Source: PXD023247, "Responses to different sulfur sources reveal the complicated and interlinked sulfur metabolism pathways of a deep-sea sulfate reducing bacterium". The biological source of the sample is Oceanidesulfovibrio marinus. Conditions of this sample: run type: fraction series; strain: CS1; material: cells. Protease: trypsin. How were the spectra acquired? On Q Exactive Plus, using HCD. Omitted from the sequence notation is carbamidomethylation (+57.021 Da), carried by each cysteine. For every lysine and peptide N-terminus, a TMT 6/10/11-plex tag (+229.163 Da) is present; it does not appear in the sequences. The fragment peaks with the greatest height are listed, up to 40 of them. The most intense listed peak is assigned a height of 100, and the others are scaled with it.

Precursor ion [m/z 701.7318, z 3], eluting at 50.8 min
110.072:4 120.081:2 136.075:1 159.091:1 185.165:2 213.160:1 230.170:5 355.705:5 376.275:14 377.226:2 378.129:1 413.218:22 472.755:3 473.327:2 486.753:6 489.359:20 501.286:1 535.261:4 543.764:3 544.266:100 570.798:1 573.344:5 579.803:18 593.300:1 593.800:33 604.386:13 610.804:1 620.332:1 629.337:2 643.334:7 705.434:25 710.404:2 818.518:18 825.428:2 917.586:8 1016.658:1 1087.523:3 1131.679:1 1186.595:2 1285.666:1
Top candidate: LTEHDFDVVITDLK
How sure: 99%
Modifications: only the fixed ones
Calculated monoisotopic mass: 2102.1665 Da
Observed mass: 2102.174 Da
Order not fixed by the main ion series: L1-E3
Annotation: y1 376.275 | y2 489.359 | y3 604.386 | y4 705.434 | y5 818.518 | y6 917.586 | y7 1016.658 | y8 1131.679 | b3 573.344 | b4 710.404 | b4++ 355.705 | b5 825.428 | b5++ 413.218 | b6++ 486.753 | b7 1087.523 | b7++ 544.266 | b8 1186.595 | b8++ 593.800 | b9 1285.666 | b9++ 643.334 | b7-H2O++ 535.261 | int(VI-CO) 185.165 | int(VI) 213.160 | int(DFD) 378.129 | imm H 110.072 | imm F 120.081 | whole tag 230.170